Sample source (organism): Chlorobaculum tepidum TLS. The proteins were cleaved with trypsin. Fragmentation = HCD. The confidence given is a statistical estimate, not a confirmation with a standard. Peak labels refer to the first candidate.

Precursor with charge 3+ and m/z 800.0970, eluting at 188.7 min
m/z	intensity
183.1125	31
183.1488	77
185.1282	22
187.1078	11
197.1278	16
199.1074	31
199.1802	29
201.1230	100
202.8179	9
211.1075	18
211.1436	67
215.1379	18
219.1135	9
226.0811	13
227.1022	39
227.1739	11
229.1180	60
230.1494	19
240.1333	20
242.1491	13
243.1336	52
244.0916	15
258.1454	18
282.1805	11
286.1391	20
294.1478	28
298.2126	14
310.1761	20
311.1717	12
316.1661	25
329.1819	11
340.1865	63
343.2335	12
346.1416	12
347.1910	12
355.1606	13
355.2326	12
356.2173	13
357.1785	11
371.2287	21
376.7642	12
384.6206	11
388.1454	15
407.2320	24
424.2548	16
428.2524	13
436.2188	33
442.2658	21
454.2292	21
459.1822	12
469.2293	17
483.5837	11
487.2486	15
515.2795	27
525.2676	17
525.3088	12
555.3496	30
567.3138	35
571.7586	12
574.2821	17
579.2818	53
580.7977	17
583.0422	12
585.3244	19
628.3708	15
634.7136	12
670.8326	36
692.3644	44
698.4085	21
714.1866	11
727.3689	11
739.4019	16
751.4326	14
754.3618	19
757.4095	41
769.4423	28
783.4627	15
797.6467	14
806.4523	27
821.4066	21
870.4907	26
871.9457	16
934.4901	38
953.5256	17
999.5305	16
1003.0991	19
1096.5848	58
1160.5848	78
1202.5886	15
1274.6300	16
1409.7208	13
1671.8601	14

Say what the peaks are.
y2: 294.15
y3: 407.23
y5: 579.28
y6: 692.36
y7: 821.41
y8: 934.49
y10: 1160.58
y10++: 580.80
y11: 1274.63
b2: 229.12
b6: 585.32
b7: 698.41
b8: 769.44
y2-CH4SO: 230.15
y3-CH4SO: 343.23
y5-CH4SO: 515.28
y6-CH4SO: 628.37
y7-CH4SO: 757.41
y8-CH4SO: 870.49
y9-CH4SO: 999.53
y10-CH4SO: 1096.58
b2-H2O: 211.11
b3-H2O: 310.18
b5-H2O: 454.23
b6-H2O: 567.31
b8-H2O: 751.43
a2: 201.12
int(SGL-H2O): 240.13
int(SGL): 258.15
int(IGD): 286.14
int(LIA): 298.21
int(PEI): 340.19
int(GLIA): 355.23
int(LIE): 356.22
int(IEN): 357.18
int(SGLI): 371.23
int(PEIE): 469.23

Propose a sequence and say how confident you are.
EVVSGLIALIENPEIEIGDLM(ox)K, probability 99%

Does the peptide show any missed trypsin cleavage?
None.

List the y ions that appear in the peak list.
y2, y3, y5, y6, y7, y8, y10 and y11.